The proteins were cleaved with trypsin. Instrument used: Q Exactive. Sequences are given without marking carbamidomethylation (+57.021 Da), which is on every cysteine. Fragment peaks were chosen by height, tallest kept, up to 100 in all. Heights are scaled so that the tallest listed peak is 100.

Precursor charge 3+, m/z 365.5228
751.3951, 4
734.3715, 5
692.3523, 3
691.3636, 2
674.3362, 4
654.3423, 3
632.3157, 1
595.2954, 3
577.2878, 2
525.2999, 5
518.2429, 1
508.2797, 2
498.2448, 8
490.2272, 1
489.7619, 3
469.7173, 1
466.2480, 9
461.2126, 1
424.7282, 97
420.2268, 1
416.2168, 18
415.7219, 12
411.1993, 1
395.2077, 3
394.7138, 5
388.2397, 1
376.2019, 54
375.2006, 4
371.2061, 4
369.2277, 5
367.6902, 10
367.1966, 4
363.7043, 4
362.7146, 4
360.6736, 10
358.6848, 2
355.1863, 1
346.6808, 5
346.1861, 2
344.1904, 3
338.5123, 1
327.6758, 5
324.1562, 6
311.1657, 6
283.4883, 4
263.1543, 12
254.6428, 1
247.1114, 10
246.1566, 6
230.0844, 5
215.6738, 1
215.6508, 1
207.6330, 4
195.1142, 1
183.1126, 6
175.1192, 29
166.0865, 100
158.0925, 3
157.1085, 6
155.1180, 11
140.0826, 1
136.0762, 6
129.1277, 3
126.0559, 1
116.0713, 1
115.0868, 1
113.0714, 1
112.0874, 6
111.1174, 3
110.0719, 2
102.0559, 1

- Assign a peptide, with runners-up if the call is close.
  #1 VM[Oxidation]PPEHGRR, probability 0.99

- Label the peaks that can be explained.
  immonium E = 102.06, immonium H = 110.07, immonium R-NH3 = 112.09, y1-H2O = 157.11, y1-NH3 = 158.09, y1 = 175.12, b2-CH4SO = 183.11, PP internal = 195.11, b2 = 247.11, y4-NH3 2+ = 254.64, y4 2+ = 263.15, y7 3+ = 283.49, PPE internal = 324.16, y5 2+ = 327.68, precursor-CH4SO 3+ = 344.19, y6-H2O 2+ = 367.20, y6-NH3 2+ = 367.69, y6 2+ = 376.20, y3 = 388.24, y7-H2O 2+ = 415.72, y7-NH3 2+ = 416.22, y7 2+ = 424.73, PPEH internal = 461.21, y8-CH4SO 2+ = 466.25, y8 2+ = 498.24, y4-NH3 = 508.28, y4 = 525.30, PEHGR internal = 577.29, y5 = 654.34, PPEHGR internal = 674.34, y6-NH3 = 734.37, y6 = 751.40